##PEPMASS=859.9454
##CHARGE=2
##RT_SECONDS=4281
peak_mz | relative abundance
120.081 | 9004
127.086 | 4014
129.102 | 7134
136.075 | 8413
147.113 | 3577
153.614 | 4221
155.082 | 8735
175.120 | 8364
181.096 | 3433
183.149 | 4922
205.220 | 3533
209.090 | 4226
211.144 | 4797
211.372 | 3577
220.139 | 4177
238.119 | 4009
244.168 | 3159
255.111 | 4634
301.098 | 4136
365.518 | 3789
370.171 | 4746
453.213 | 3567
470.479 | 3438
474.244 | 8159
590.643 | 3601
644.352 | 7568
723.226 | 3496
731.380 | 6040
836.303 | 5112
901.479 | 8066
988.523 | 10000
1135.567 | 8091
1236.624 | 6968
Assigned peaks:
ion	m/z
y(1)	175.120
y(5)	474.244
y(10)	901.479
y(12)	1135.567
y(13)	1236.624
b(2)	211.144
b(7)	731.380
b(10)	988.523
a(2)	183.149
int PG-CO	127.086
int PG	155.082
int PGTN	370.171
imm. F	120.081
Rank 1: IPGTNTFSGITGVGAGNR, fairly confident, 90%
Modified residues: none | Monoisotopic mass: 1717.8747 Da | Error: +0.9 ppm | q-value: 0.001 | Protein: Outer membrane porin protein 32 (AW09_001167, A0A080LXJ0) | Measured neutral mass: 1717.876 Da | Residues the ladder does not order: I1-P2, G3-N5, G9-I10, T11-V13, G14-N17

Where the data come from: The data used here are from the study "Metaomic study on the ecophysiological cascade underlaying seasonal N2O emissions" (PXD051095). The sample: organism: wastewater treatment plant microbial community; extract: total protein, tryptic peptides. enzyme=trypsin. Data were collected with HCD fragmentation on Q Exactive Plus.